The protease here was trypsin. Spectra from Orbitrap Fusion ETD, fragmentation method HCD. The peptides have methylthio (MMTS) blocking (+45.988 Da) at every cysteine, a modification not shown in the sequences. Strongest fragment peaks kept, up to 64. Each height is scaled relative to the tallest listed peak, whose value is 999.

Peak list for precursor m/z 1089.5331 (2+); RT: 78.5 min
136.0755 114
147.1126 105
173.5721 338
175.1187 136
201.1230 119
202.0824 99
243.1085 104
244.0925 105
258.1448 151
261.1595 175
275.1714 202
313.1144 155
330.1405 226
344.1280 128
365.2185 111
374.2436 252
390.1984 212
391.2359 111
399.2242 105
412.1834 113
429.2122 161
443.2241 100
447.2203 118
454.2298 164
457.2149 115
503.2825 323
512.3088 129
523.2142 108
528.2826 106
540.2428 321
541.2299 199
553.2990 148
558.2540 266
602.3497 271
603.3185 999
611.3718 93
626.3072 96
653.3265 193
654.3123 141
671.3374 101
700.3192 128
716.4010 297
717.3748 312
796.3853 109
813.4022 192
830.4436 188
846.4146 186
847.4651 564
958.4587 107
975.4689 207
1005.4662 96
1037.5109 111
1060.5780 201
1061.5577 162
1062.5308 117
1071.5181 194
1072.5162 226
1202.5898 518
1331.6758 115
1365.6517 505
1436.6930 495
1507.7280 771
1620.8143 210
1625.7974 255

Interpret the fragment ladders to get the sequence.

The neutral mass calculated from the precursor m/z 1089.5331 and charge 2+ is 2177.052 Da.

Here is the y series, read from the C-terminus and starting from water plus a proton (19.018):
y1 147.1126: +128.0948 = K
y2 275.1714: +128.0588 = Q
y3 390.1984: +115.0270 = D
y4 503.2825: +113.0841 = L/I
y5 602.3497: +99.0672 = V
y6 717.3748: +115.0251 = D
y7 846.4146: +129.0398 = E
y8 975.4689: +129.0543 = E
y10 1202.5898: +227.1209 = a gap that may be A + R, or L/I + N, or Q + V (this step gives no order)
y11 1365.6517: +163.0619 = Y
y12 1436.6930: +71.0413 = A
y13 1507.7280: +71.0350 = A
y14 1620.8143: +113.0863 = L/I
Gap from the last y ion to MH+: 557.24 = a gap that this step does not resolve

Beginning at a proton (1.007), read the b ions from the N-terminus:
b? 558.2540: +557.2467 = a gap that this step does not resolve
b? 671.3374: +113.0834 = L/I
b? 813.4022: +142.0648 = maybe A + A

From these steps alone: <gap 557.2467>LAAY<gap 227.1209>EEDVLDQK. L is written for L/I.

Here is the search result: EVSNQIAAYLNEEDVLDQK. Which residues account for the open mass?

557.2467 = EVSNQ (calculated 557.245)
227.1209 = LN (calculated 227.127)
The whole peptide comes to 2177.049 Da, against 2177.052 measured.

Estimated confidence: firm
Annotation:
mz,ion
1507.7280,y13
1202.5898,y10
1365.6517,y11
1436.6930,y12
503.2825,y4
540.2428,b5-H2O
717.3748,y6
602.3497,y5
558.2540,b5
330.1405,int SNQ
390.1984,y3
1620.8143,y14
975.4689,y8
275.1714,y2
541.2299,b5-NH3
653.3265,b6-H2O
813.4022,b8
846.4146,y7
429.2122,int VSNQ
258.1448,y2-NH3
654.3123,b6-NH3
201.1230,a2
136.0755,Y immonium
412.1834,b4-H2O
796.3853,b8-NH3
958.4587,b9-H2O
244.0925,int NE
147.1126,y1
243.1085,int NQ
671.3374,b6
443.2241,int SNQI
202.0824,int SN